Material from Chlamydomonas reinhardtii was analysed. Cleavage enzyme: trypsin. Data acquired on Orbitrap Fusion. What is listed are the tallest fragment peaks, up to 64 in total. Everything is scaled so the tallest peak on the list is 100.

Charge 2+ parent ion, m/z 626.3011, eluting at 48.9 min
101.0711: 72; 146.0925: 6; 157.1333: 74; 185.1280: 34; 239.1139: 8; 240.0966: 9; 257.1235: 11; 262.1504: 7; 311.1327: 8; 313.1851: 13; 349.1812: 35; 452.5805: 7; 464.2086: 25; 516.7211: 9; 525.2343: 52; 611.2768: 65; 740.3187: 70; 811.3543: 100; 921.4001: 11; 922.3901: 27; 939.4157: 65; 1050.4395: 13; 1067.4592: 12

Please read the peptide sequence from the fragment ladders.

Precursor at m/z 626.3011 and 2+, hence neutral mass 1250.588 Da.

We read the y series from the C-terminus, starting from water plus a proton (19.018):
y2 262.1504: +243.1326 = possibly D + K, or R + S (order not shown)
y3 349.1812: +87.0308 = S
y4 464.2086: +115.0274 = D
y5 611.2768: +147.0682 = F
y6 740.3187: +129.0419 = E
y7 811.3543: +71.0356 = A
y8 939.4157: +128.0614 = Q
Delta (MH+ - last y): 312.18 = a gap, left open

For the b series, read from the N-terminus and start from a proton (1.007):
b2 185.1280: +184.1207 = possibly A + L/I (order not shown)
b3 313.1851: +128.0571 = Q

Result: <184.1207>QQAEFDS<243.1326>, incomplete where a mass is shown.

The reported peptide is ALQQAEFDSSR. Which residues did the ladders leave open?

Gap 184.1207 -> AL (184.121)
Gap 243.1326 -> SR (243.133)
The peptide's calculated mass is 1250.589 Da.

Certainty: firm
What each peak is: imm(Q) (101.07); a2 (157.13); b2 (185.13); internal-QQ (257.12); y2 (262.15); b3 (313.19); y3 (349.18); y4 (464.21); y9-H2O++ (525.23); y5 (611.28); y6 (740.32); y7 (811.35); y8-H2O (921.40); y8-NH3 (922.39); y8 (939.42); y9-NH3 (1050.44)